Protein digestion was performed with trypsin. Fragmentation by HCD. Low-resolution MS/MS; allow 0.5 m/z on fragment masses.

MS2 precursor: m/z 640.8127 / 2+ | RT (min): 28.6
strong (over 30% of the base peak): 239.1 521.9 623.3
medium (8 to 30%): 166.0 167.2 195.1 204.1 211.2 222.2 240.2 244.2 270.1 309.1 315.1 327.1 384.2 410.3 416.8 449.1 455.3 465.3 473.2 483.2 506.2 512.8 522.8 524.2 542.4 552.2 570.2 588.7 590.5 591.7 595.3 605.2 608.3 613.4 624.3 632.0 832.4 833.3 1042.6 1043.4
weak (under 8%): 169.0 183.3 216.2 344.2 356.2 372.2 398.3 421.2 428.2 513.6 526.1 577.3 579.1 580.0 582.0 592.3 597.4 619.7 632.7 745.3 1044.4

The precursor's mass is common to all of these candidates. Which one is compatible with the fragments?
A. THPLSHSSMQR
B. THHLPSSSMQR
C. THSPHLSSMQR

Best fit: A
Ion matches (b and y): 10 for A, 5 for B and 5 for C.

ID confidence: confident, 99%
Ions assigned: 608.3 y5, 745.3 y6 +H, 832.4 y7 +S, 416.8 y7(2+), 473.2 y8(2+) +L, 1042.6 y9 +P, 521.9 y9(2+), 590.5 y10(2+) +H, 239.1 b2 +TH, 449.1 b4 +PL, 211.2 a2, 421.2 a4, 632.0 prec-H2O(2+), 833.3 y7 isotope, 1043.4 y9 isotope